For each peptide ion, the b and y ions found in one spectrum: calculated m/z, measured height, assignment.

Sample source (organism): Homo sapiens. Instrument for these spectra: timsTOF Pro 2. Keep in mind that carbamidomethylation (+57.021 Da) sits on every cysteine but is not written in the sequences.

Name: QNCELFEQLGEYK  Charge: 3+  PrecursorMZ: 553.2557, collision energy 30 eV
pk 310.1761 29 [y2]
pk 403.1394 18 [b3]
pk 496.2402 65 [y4]
pk 532.1820 46 [b4]
pk 609.3243 100 [y5]
pk 645.2661 24 [b5]
pk 708.3292 22 [y11^2]
pk 737.3828 49 [y6]
pk 792.3345 24 [b6]
pk 866.4254 17 [y7]
pk 921.3771 31 [b7]
pk 1013.4938 28 [y8]

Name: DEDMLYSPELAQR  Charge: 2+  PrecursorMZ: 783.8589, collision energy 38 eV
pk 360.1038 100 [b3]
pk 374.2146 43 [y3]
pk 487.2987 27 [y4]
pk 491.1442 25 [b4]
pk 604.2283 55 [b5]
pk 616.3413 30 [y5]
pk 713.3940 51 [y6]
pk 767.2916 49 [b6]
pk 800.4261 47 [y7]
pk 854.3237 24 [b7]
pk 951.3764 32 [b8]
pk 963.4894 24 [y8]
pk 1076.5735 53 [y9]
pk 1322.6409 25 [y11]

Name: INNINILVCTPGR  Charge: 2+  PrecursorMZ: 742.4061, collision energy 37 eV
pk 228.1343 26 [b2]
pk 329.1932 70 [y3]
pk 342.1772 40 [b3]
pk 430.2408 43 [y4]
pk 455.2613 50 [b4]
pk 569.3042 21 [b5]
pk 590.2715 51 [y5]
pk 682.3882 33 [b6]
pk 689.3399 34 [y6]
pk 795.4723 32 [b7]
pk 802.4240 100 [y7]
pk 894.5407 28 [b8]
pk 915.5081 21 [y8]
pk 1029.5510 43 [y9]
pk 1142.6350 24 [y10]
pk 1256.6780 9 [y11]

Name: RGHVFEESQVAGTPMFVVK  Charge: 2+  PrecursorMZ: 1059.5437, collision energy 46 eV
pk 492.3181 100 [y4]
pk 597.3256 79 [b5]
pk 720.4113 89 [y6]
pk 726.3682 75 [b6]
pk 821.4590 55 [y7]
pk 855.4108 65 [b7]
pk 942.4428 14 [b8]
pk 1070.5013 14 [b9]
pk 1169.5698 60 [b10]
pk 1176.6445 46 [y11]

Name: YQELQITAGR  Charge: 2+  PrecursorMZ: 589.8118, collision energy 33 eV
pk 232.1404 16 [y2]
pk 292.1292 29 [b2]
pk 303.1775 5 [y3]
pk 404.2252 18 [y4]
pk 421.1718 41 [b3]
pk 517.3093 15 [y5]
pk 534.2559 14 [b4]
pk 645.3679 45 [y6]
pk 662.3144 25 [b5]
pk 758.4519 38 [y7]
pk 775.3985 17 [b6]
pk 887.4945 100 [y8]
pk 947.4833 9 [b8]
pk 1015.5531 7 [y9]

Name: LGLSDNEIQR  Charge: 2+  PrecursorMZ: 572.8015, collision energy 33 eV
pk 371.2289 87 [b4]
pk 416.2616 23 [y3]
pk 486.2558 44 [b5]
pk 545.3042 72 [y4]
pk 600.2988 62 [b6]
pk 659.3471 81 [y5]
pk 729.3414 49 [b7]
pk 774.3741 100 [y6]
pk 842.4254 42 [b8]
pk 861.4061 98 [y7]
pk 974.4902 45 [y8]
pk 1031.5116 81 [y9]

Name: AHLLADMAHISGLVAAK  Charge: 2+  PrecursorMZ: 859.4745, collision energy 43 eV
pk 209.1033 27 [b2]
pk 218.1499 46 [y2]
pk 289.1870 100 [y3]
pk 322.1874 67 [b3]
pk 388.2554 23 [y4]
pk 435.2714 24 [b4]
pk 506.3085 21 [b5]
pk 621.3355 30 [b6]
pk 645.3930 41 [y7]
pk 752.3760 30 [b7]
pk 758.4771 29 [y8]
pk 823.4131 25 [b8]
pk 895.5359 15 [y9]
pk 960.4720 46 [b9]
pk 966.5731 45 [y10]
pk 1097.6135 19 [y11]
pk 1160.5881 28 [b11]
pk 1212.6405 19 [y12]
pk 1217.6095 41 [b12]
pk 1283.6776 37 [y13]
pk 1330.6936 55 [b13]
pk 1429.7621 23 [b14]

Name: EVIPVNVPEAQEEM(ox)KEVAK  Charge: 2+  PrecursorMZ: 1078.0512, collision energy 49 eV
pk 317.2183 100 [y3]
pk 538.3235 69 [b5]
pk 652.3665 33 [b6]
pk 751.4349 59 [b7]
pk 1178.5721 26 [y10]
pk 1404.6675 42 [y12]